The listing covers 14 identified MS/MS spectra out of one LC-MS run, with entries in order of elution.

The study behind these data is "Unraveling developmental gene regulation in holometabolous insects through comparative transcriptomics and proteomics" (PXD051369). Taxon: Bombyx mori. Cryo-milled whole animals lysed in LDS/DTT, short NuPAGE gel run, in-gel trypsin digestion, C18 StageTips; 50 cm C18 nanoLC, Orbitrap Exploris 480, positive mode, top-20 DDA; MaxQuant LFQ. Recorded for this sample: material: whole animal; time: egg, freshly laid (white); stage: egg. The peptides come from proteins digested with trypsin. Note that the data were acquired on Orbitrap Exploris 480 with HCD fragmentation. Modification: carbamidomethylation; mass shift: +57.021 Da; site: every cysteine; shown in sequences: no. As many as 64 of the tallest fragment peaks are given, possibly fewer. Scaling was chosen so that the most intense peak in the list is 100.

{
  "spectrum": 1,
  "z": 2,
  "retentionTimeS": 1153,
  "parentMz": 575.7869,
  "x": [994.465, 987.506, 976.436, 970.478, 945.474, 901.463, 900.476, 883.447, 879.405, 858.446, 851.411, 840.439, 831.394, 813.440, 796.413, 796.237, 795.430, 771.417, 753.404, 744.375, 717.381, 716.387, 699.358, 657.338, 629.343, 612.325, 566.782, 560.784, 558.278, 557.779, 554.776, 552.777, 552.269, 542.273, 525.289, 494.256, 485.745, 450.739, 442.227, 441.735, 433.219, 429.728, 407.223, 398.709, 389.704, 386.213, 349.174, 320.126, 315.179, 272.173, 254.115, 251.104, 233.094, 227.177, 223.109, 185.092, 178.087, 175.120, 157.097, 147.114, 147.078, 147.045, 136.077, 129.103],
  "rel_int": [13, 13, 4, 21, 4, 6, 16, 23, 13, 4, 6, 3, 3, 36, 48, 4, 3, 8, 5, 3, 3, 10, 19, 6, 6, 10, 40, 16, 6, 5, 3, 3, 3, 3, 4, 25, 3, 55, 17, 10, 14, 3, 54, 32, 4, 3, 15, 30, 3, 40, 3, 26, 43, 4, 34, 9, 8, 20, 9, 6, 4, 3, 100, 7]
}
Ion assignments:
m/z 136.077: imm. Y
m/z 157.097: int(SP-CO)
m/z 175.120: y1
m/z 185.092: int(SP)
m/z 223.109: a2
m/z 233.094: b2-H2O
m/z 251.104: b2
m/z 272.173: y2
m/z 315.179: y5++
m/z 320.126: b3-H2O
m/z 398.709: y7-NH3++
m/z 407.223: y7++
m/z 441.735: y8-H2O++
m/z 442.227: y8-NH3++
m/z 450.739: y8++
m/z 485.745: y9-NH3++
m/z 494.256: y9++
m/z 525.289: y4-NH3
m/z 542.273: int(PSSNR)
m/z 566.782: prec-H2O++
m/z 612.325: y5-NH3
m/z 699.358: y6-NH3
m/z 716.387: y6
m/z 795.430: y7-H2O
m/z 796.413: y7-NH3
m/z 813.440: y7
m/z 851.411: a8
m/z 879.405: b8
m/z 883.447: y8-NH3
m/z 900.476: y8
m/z 970.478: y9-NH3
m/z 987.506: y9
Top hit: YSSPSSNRPR
ID confidence: firm
Neutral mass: 1149.559 Da

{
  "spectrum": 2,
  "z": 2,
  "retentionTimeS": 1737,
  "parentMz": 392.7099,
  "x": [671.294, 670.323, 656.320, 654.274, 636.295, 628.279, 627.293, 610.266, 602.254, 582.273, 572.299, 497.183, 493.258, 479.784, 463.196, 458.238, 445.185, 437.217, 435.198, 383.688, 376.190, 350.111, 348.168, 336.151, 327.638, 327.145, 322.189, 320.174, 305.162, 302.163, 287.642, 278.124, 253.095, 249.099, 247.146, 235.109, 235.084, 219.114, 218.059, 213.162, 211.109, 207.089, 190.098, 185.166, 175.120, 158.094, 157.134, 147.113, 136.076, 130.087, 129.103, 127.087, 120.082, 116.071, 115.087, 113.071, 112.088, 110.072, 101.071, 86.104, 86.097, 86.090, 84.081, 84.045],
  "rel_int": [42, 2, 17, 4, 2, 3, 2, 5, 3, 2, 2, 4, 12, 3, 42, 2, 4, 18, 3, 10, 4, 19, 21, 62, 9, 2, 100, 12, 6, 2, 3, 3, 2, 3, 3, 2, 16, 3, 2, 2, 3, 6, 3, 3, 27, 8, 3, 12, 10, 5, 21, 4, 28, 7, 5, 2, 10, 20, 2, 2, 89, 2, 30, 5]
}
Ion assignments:
m/z 84.081: imm. K-NH3
m/z 112.088: imm. R-NH3
m/z 120.082: imm. F
m/z 136.076: imm. Y
m/z 158.094: y1-NH3
m/z 175.120: y1
m/z 493.258: y5
m/z 656.320: y6
Top hit: KYGGFGR
ID confidence: good
Species: Bombyx mori; Neutral mass: 783.405 Da

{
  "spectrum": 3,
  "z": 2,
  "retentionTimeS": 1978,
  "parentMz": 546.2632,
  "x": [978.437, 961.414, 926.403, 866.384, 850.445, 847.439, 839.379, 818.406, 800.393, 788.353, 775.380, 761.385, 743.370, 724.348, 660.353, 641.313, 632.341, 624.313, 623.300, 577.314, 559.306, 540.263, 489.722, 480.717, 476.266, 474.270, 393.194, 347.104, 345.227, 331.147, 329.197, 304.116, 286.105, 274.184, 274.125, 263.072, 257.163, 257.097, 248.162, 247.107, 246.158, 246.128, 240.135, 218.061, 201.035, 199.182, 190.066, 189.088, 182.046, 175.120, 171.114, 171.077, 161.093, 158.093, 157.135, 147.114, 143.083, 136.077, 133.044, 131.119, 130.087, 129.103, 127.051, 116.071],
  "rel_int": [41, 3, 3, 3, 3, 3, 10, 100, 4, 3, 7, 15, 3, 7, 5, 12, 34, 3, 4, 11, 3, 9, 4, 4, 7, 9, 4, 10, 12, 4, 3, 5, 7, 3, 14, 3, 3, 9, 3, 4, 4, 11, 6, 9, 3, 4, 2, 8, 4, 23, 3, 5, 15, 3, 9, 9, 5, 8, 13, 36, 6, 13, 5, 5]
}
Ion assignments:
m/z 133.044: imm. C(cam)
m/z 158.093: y1-NH3
m/z 171.114: int(AV)
m/z 175.120: y1
m/z 190.066: int(CG-CO)
m/z 218.061: int(CG)
m/z 246.128: a2
m/z 257.163: y2-NH3
m/z 274.125: b2
m/z 331.147: b3
m/z 345.227: y3
m/z 347.104: int(CGE)
m/z 474.270: y4
m/z 480.717: y9-H2O++
m/z 489.722: y9++
m/z 632.341: y6
m/z 743.370: y7-H2O
m/z 761.385: y7
m/z 800.393: y8-H2O
m/z 818.406: y8
m/z 961.414: y9-NH3
m/z 978.437: y9
Top hit: ICGESAEAVR
ID confidence: firm
Neutral mass: 1090.512 Da
Probably co-isolated: TSDM[Oxidation]TFM[Oxidation]AR (2+, m/z 546.23): b2 189.088, y2 246.158, b3 304.116, y3 393.194, y4 540.263, y5 641.313, y6 788.353

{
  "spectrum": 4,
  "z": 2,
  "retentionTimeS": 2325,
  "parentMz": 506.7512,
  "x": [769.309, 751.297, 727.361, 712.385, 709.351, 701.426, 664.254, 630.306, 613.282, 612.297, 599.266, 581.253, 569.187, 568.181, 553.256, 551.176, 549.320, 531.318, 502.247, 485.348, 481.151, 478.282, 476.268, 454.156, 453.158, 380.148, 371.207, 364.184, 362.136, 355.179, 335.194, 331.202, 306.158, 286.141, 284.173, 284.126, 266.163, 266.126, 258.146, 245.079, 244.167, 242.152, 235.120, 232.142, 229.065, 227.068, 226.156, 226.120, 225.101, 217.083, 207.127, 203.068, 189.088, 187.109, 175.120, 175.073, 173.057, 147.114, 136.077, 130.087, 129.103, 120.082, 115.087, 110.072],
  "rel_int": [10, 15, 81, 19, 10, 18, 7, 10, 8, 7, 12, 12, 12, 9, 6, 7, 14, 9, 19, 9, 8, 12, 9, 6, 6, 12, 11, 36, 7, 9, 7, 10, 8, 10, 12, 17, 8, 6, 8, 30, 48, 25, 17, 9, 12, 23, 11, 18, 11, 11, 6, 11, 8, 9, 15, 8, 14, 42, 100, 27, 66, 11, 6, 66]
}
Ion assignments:
m/z 110.072: imm. H
m/z 129.103: y1-H2O
m/z 130.087: y1-NH3
m/z 147.114: y1
m/z 173.057: b2
m/z 258.146: a3
m/z 266.163: y2-H2O
m/z 284.173: y2
m/z 286.141: b3
m/z 355.179: y6-H2O++
m/z 364.184: y6++
m/z 371.207: y3
m/z 502.247: y4
m/z 581.253: int(PQMSH)
m/z 612.297: y5-H2O
m/z 613.282: y5-NH3
m/z 630.306: y5
m/z 709.351: y6-H2O
m/z 727.361: y6
Top hit: DGLPQMSHK
ID confidence: firm
Species: Bombyx mori; Neutral mass: 1011.488 Da

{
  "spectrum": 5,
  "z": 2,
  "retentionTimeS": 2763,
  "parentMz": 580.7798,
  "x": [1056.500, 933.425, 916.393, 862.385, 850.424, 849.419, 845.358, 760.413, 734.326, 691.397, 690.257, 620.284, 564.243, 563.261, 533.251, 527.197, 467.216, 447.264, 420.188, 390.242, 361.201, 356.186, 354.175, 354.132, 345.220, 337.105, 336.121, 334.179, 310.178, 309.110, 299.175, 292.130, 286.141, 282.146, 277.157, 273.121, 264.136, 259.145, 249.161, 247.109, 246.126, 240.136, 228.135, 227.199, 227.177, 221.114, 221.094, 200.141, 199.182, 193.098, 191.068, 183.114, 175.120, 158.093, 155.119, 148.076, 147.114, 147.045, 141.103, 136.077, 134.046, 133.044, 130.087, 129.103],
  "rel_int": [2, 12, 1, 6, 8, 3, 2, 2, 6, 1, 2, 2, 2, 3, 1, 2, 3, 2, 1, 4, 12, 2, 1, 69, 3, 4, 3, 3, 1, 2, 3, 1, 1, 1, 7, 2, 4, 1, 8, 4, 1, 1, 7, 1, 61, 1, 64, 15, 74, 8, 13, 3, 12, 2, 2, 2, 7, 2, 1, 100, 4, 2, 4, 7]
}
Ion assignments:
m/z 158.093: y1-NH3
m/z 175.120: y1
m/z 200.141: a2
m/z 228.135: b2
m/z 282.146: b3-NH3
m/z 299.175: b3
m/z 361.201: y2
m/z 467.216: y8++
m/z 533.251: y4
m/z 620.284: y5
m/z 734.326: y6
m/z 845.358: y7-NH3
m/z 862.385: y7
m/z 916.393: y8-NH3
m/z 933.425: y8
Top hit: NLAQNSGDWR
ID confidence: good
Neutral mass: 1159.545 Da

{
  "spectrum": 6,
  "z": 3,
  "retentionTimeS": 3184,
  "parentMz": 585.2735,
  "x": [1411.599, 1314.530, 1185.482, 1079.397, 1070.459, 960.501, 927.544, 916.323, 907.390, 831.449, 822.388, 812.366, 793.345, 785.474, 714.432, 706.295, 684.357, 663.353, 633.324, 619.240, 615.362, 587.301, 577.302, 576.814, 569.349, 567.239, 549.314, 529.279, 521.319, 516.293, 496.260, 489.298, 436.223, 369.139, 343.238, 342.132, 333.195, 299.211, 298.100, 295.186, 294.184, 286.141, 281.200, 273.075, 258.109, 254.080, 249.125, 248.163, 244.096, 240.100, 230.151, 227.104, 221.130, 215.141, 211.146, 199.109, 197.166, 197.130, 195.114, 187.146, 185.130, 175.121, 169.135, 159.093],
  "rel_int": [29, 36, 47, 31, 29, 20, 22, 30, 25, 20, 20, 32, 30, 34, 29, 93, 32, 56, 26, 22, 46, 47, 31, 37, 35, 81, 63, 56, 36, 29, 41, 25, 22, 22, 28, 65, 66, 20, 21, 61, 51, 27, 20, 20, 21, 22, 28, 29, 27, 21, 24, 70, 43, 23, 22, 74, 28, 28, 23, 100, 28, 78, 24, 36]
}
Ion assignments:
m/z 159.093: imm. W
m/z 230.151: b2
m/z 333.195: y2
m/z 342.132: int(PED)
m/z 343.238: b3
m/z 496.260: y3
m/z 619.240: int(PEDYN)
m/z 633.324: y4
m/z 684.357: b6
m/z 706.295: y10++
m/z 793.345: y5
m/z 907.390: y6
m/z 1070.459: y7
m/z 1185.482: y8
m/z 1314.530: y9
m/z 1411.599: y10
Top hit: KTLPEDYNCHYWK
ID confidence: firm
Species: Bombyx mori; Neutral mass: 1752.799 Da

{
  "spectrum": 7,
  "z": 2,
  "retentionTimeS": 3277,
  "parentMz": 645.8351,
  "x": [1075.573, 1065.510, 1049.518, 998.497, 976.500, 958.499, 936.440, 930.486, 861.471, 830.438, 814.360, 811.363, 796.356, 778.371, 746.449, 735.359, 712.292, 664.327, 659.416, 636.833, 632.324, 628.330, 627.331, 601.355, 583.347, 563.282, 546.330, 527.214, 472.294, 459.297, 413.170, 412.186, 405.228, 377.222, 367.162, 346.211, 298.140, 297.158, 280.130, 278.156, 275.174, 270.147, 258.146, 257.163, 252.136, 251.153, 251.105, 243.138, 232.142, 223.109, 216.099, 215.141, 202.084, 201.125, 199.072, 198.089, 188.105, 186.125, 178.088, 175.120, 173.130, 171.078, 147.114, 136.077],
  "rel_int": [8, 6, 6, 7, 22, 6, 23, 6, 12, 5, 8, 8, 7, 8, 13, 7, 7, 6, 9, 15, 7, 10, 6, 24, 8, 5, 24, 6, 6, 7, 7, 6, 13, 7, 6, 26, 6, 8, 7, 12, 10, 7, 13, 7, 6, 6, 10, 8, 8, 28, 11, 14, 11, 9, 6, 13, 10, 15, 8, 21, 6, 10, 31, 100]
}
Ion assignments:
m/z 147.114: y1
m/z 188.105: a2
m/z 198.089: b2-H2O
m/z 199.072: b2-NH3
m/z 216.099: b2
m/z 257.163: y2-H2O
m/z 258.146: y2-NH3
m/z 275.174: y2
m/z 297.158: b3-H2O
m/z 298.140: b3-NH3
m/z 346.211: y3
m/z 412.186: b4-H2O
m/z 413.170: b4-NH3
m/z 459.297: y4
m/z 527.214: b5-H2O
m/z 546.330: y5
m/z 636.833: prec-H2O++
m/z 659.416: y6
m/z 746.449: y7
m/z 814.360: b8-H2O
m/z 861.471: y8
m/z 958.499: y9-H2O
m/z 976.500: y9
m/z 998.497: b10-H2O
m/z 1075.573: y10
Top hit: QSVDDSISIAQK
ID confidence: firm
Species: Bombyx mori; Neutral mass: 1289.656 Da

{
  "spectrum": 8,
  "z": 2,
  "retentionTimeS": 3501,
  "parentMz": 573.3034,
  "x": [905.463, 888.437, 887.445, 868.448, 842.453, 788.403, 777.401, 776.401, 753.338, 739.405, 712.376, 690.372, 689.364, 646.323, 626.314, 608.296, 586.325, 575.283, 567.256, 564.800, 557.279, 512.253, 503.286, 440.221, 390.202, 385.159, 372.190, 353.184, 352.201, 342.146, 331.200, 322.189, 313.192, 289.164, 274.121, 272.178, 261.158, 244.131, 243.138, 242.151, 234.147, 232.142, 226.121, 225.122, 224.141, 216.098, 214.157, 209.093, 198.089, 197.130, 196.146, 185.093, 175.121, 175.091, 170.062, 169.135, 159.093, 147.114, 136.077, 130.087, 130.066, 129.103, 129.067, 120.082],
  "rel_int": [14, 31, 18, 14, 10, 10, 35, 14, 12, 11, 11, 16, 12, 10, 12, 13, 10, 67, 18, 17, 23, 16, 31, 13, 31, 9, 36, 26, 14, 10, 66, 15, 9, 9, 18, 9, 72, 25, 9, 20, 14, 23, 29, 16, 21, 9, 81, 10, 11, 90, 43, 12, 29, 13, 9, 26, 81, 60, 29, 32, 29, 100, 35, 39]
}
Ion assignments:
m/z 129.103: y1-H2O
m/z 130.087: y1-NH3
m/z 147.114: y1
m/z 159.093: imm. W
m/z 214.157: a2
m/z 224.141: b2-H2O
m/z 225.122: b2-NH3
m/z 242.151: b2
m/z 244.131: y2-NH3
m/z 261.158: y2
m/z 352.201: b3-H2O
m/z 353.184: b3-NH3
m/z 372.190: y3-H2O
m/z 390.202: y3
m/z 440.221: b4-NH3
m/z 503.286: y4
m/z 689.364: y5
m/z 776.401: y6
Top hit: QIQSWIENK
ID confidence: firm
Neutral mass: 1144.592 Da

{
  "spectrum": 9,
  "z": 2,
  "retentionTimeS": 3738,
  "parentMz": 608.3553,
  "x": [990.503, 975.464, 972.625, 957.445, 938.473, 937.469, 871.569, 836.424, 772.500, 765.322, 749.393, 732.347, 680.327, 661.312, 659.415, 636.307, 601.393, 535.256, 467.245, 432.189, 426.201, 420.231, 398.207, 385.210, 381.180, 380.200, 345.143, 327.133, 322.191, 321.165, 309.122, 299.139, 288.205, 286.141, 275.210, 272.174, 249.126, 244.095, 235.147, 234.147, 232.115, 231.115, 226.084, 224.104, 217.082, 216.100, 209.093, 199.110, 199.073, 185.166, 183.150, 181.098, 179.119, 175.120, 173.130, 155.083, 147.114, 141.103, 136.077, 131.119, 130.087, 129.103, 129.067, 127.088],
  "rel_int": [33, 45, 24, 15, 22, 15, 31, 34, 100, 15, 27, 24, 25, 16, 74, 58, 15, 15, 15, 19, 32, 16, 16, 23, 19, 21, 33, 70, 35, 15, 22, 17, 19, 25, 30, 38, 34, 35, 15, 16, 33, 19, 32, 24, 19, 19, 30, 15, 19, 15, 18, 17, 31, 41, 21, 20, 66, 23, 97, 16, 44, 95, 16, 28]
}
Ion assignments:
m/z 129.103: y1-H2O
m/z 130.087: y1-NH3
m/z 147.114: y1
m/z 216.100: a2
m/z 226.084: b2-H2O
m/z 244.095: b2
m/z 275.210: y2
m/z 286.141: int(IGD)
m/z 327.133: b3-H2O
m/z 345.143: b3
m/z 385.210: int(VIGD)
m/z 426.201: b4-H2O
m/z 659.415: y6
m/z 772.500: y7
m/z 871.569: y8
m/z 972.625: y9
Top hit: ENTVIGDIVKK
ID confidence: firm
Species: Bombyx mori; Neutral mass: 1214.696 Da

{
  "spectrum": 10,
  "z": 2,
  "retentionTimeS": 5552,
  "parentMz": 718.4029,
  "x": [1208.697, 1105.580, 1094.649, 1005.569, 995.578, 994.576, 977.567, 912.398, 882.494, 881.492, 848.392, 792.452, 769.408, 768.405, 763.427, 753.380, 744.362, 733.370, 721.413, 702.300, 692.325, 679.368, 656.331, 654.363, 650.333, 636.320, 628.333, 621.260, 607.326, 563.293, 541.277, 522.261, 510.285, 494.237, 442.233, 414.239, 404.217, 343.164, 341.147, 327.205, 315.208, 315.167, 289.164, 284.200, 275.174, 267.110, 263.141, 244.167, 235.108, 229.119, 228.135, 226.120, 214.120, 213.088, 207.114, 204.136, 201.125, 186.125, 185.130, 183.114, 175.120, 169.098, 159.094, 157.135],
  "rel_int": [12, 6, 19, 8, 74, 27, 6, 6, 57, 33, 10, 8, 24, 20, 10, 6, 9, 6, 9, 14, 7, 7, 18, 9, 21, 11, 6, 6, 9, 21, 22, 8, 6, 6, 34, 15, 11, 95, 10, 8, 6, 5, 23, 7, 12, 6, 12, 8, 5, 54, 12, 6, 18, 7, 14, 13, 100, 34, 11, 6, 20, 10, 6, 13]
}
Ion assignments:
m/z 186.125: y2-H2O
m/z 201.125: a2
m/z 204.136: y2
m/z 229.119: b2
m/z 275.174: y3
m/z 315.167: a3
m/z 327.205: int(LNV)
m/z 343.164: b3
m/z 404.217: y4
m/z 414.239: a4
m/z 442.233: b4
m/z 494.237: int(NLHE)
m/z 541.277: y5
m/z 654.363: y6
m/z 768.405: y7
m/z 881.492: y8
m/z 994.576: y9
Top hit: DLNVILNLHEAGK
ID confidence: firm
Species: Bombyx mori; Neutral mass: 1434.791 Da

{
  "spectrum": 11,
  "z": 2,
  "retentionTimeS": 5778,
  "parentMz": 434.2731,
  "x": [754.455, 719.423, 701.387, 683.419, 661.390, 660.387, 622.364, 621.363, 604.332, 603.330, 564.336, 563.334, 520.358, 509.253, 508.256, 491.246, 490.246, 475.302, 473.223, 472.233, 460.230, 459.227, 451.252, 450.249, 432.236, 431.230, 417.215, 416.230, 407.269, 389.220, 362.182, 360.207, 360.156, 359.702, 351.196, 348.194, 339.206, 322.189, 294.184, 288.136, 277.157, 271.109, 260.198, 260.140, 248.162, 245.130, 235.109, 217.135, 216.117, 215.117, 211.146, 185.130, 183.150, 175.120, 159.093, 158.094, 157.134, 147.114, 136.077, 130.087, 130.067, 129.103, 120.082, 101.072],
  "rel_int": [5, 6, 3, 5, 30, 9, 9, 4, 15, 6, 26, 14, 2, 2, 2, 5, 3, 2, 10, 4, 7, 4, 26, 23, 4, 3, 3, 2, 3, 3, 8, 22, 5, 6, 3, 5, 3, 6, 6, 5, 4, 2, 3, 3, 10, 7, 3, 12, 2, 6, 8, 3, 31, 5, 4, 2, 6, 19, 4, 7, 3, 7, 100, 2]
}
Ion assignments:
m/z 120.082: imm. F
m/z 129.103: y1-H2O
m/z 130.087: y1-NH3
m/z 136.077: imm. Y
m/z 147.114: y1
m/z 157.134: a2
m/z 185.130: b2
m/z 277.157: y2-NH3
m/z 294.184: y2
m/z 348.194: b3
m/z 407.269: y3
m/z 520.358: y4
m/z 683.419: y5
m/z 754.455: y6
Top hit: IAYLLFK
ID confidence: firm
Species: Bombyx mori; Neutral mass: 866.532 Da

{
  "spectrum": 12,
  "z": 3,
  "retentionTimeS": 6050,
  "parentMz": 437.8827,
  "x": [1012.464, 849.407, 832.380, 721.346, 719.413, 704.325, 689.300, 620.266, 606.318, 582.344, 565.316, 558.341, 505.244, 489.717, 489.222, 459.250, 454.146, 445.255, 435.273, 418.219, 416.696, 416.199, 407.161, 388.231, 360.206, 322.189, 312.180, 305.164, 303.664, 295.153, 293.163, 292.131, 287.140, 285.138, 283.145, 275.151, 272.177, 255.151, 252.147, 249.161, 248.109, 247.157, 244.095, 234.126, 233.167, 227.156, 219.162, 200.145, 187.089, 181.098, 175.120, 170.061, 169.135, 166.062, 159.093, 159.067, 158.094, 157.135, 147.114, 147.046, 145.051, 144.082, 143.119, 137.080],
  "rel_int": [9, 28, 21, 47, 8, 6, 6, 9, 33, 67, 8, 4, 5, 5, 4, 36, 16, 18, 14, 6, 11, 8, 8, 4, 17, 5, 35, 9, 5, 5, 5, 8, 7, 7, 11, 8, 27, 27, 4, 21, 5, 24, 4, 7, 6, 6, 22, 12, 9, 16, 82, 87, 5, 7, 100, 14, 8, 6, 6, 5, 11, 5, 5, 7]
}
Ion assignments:
m/z 158.094: y1-NH3
m/z 159.093: imm. W
m/z 175.120: y1
m/z 244.095: int(QD)
m/z 272.177: a2
m/z 285.138: int(FH)
m/z 292.131: int(YQ)
m/z 295.153: y2-NH3
m/z 303.664: y4++
m/z 312.180: y2
m/z 407.161: int(YQD)
m/z 416.199: y6-H2O++
m/z 416.696: y6-NH3++
m/z 459.250: y3
m/z 606.318: y4
m/z 689.300: b5-NH3
m/z 704.325: y5-NH3
m/z 721.346: y5
m/z 832.380: y6-NH3
m/z 849.407: y6
m/z 1012.464: y7
Top hit: WLYQDFFHR
ID confidence: firm
Neutral mass: 1310.626 Da

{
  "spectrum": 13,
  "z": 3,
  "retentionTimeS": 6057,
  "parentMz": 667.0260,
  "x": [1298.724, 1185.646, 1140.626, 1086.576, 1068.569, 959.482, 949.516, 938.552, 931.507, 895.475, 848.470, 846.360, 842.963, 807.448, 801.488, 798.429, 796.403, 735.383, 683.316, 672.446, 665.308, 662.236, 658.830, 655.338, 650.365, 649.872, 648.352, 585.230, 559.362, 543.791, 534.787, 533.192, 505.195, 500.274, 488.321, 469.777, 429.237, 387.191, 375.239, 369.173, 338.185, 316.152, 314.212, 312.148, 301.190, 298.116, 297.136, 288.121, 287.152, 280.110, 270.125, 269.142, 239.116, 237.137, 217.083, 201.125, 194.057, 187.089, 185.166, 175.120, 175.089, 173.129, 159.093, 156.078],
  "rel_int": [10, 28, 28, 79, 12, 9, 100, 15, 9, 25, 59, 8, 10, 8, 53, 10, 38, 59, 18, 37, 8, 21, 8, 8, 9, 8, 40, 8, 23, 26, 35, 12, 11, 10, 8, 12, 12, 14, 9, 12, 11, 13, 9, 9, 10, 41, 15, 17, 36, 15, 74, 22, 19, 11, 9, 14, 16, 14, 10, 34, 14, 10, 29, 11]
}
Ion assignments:
m/z 159.093: imm. W
m/z 173.129: int(TV-CO)
m/z 175.120: y1
m/z 201.125: int(TV)
m/z 217.083: int(DT)
m/z 237.137: int(VH)
m/z 239.116: int(HT)
m/z 287.152: a2
m/z 288.121: int(ADT)
m/z 297.136: b2-H2O
m/z 314.212: int(TVL)
m/z 316.152: int(DTV)
m/z 338.185: y2
m/z 387.191: int(ADTV)
m/z 429.237: int(DTVL)
m/z 534.787: y9-H2O++
m/z 543.791: y9++
m/z 585.230: b5-NH3
m/z 648.352: y5
m/z 649.872: y11++
m/z 683.316: b6-H2O
m/z 735.383: y6
m/z 796.403: b7-H2O
m/z 798.429: y14-H2O++
m/z 807.448: y14++
m/z 842.963: y15++
m/z 848.470: y7
m/z 895.475: b8-H2O
m/z 931.507: y8-H2O
m/z 949.516: y8
m/z 1068.569: y9-H2O
m/z 1086.576: y9
m/z 1185.646: y10
m/z 1298.724: y11
Top hit: QWADTVLVHTLSPNVYR
ID confidence: good
Species: Bombyx mori; Neutral mass: 1998.056 Da

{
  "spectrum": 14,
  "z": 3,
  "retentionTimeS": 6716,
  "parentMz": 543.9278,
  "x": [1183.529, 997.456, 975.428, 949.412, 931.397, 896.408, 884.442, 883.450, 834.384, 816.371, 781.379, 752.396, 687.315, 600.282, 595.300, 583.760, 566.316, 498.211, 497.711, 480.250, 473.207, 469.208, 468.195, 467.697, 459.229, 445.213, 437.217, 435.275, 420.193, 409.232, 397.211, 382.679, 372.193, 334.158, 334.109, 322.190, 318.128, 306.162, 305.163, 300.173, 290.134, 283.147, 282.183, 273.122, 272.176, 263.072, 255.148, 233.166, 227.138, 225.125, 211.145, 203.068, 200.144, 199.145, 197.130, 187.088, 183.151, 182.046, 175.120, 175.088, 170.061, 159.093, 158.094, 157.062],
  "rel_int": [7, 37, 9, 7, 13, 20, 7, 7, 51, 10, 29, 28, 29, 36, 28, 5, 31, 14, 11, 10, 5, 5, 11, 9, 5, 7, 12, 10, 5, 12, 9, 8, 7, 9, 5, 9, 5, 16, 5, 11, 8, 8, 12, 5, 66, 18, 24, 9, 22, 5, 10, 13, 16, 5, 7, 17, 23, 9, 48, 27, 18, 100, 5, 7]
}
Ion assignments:
m/z 158.094: y1-NH3
m/z 159.093: imm. W
m/z 175.120: y1
m/z 255.148: y2-NH3
m/z 272.176: y2
m/z 300.173: b2
m/z 382.679: y6-NH3++
m/z 409.232: y3
m/z 583.760: y9-NH3++
m/z 595.300: y5
m/z 781.379: y6
m/z 896.408: y7
m/z 997.456: y8
m/z 1183.529: y9
Top hit: WLFWTDWGEHPR
ID confidence: firm
Neutral mass: 1628.762 Da
Probably co-isolated: SDMWMIFR (2+, m/z 543.25): b2 203.068, y2 322.190, b3 334.109, y3 435.275, y4 566.316, y5 752.396